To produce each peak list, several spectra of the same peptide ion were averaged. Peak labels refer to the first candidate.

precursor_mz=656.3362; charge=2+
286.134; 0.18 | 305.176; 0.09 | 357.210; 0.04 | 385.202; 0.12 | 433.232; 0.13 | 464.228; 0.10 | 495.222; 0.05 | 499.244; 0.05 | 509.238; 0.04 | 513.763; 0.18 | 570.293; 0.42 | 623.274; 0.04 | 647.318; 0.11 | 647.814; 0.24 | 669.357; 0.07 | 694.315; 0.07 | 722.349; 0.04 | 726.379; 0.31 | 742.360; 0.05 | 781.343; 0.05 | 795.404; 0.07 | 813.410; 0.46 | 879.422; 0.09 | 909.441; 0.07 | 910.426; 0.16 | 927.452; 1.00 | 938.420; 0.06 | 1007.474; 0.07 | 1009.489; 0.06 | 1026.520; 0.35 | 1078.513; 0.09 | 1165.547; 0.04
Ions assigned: y3+ +ASK (305.176); y4+ +Q (433.232); y5+ +H (570.293); y6+ +V (669.357); y7+ +G (726.379); y8+ +S (813.410); y9+ +N (927.452); y9++ (464.228); y10+ +V (1026.520); y10++ (513.763); b3+ +GDI (286.134); b4+ +V (385.202); b5+ +N (499.244); b8+ +SGV (742.360); b9+ +H (879.422); b10+ +Q (1007.474); b11+ +A (1078.513); b12+ +S (1165.547); y8-H2O+ (795.404); y9-H2O+ (909.441); y9-NH3+ (910.426); y10-NH3+ (1009.489); a4+ (357.210); p-H2O++ (647.318); p-NH3++ (647.814)
Suggested sequence: GDIVNSGVHQASK
Confidence in the match: secure, 99%
Calculated monoisotopic mass: 1310.6579 Da; Explained intensity: 93%; Backbone bonds with an ion: 10 of 12; Order taken from the database: G1-I3

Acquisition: Sample: Zea mays. Acquired with CID fragmentation.